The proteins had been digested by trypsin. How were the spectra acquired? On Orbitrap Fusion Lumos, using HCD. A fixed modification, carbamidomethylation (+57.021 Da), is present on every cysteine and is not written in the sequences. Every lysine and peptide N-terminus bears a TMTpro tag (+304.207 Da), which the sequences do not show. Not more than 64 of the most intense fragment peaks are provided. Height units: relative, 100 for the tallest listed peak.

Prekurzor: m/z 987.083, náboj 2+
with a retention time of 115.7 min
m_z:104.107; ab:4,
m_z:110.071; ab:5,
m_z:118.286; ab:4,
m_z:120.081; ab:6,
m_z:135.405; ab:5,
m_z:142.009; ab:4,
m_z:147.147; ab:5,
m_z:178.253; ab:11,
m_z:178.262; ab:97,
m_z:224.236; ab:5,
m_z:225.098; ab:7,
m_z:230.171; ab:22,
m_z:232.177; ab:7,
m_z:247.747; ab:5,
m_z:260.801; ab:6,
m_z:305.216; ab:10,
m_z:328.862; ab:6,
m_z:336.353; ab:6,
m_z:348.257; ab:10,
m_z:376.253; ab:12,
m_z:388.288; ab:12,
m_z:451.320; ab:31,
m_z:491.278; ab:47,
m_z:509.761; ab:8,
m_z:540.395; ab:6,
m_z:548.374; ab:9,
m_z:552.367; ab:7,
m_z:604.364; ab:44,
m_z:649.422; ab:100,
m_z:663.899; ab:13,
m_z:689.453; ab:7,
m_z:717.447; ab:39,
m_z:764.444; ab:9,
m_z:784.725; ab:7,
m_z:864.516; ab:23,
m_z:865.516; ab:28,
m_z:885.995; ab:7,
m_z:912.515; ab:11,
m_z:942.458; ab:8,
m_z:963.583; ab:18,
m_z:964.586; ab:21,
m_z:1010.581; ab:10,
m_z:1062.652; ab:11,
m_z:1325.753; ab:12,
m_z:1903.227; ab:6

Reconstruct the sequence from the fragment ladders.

With m/z 987.083 and charge 2+, the precursor has a neutral mass of 1972.151 Da.

We read the y series from the C-terminus, starting from water plus a proton (19.018):
y1 451.320: +432.302 = K(+304.21)
y2 552.367: +101.047 = T
y3 649.422: +97.055 = P
y4 764.444: +115.022 = D
y6 1010.581: +246.137 = a gap consistent with F + V
The last y ion falls 962.58 short of MH+, which corresponds to residues not identified by this step

b ions in order from the N-terminus, measured from a proton (1.007):
b1 376.253: +375.246 = A with the terminal +304.21
b2 491.278: +115.025 = D
b3 604.364: +113.086 = L/I
b4 717.447: +113.083 = L/I
b5 864.516: +147.069 = F
b6 963.583: +99.067 = V
b7 1062.652: +99.069 = V

The complement of y 764.444 lies 147.07 from b 1062.652: F

The peptide matched here is ADLIFVVFDPTK; its mass is calculated as 1972.153 Da. These steps cannot tell L from I.

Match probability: 99%
Annotated peaks:
649.422,y(3)
491.278,b(2)
604.364,b(3)
717.447,b(4)
451.320,y(1)
864.516,b(5)
964.586,b(6) 13C
963.583,b(6)
376.253,b(1)
1062.652,b(7)
348.257,a(1)
305.216,intact tag
1010.581,y(6)
764.444,y(4)
552.367,y(2)
689.453,a(4)
120.081,imm(F)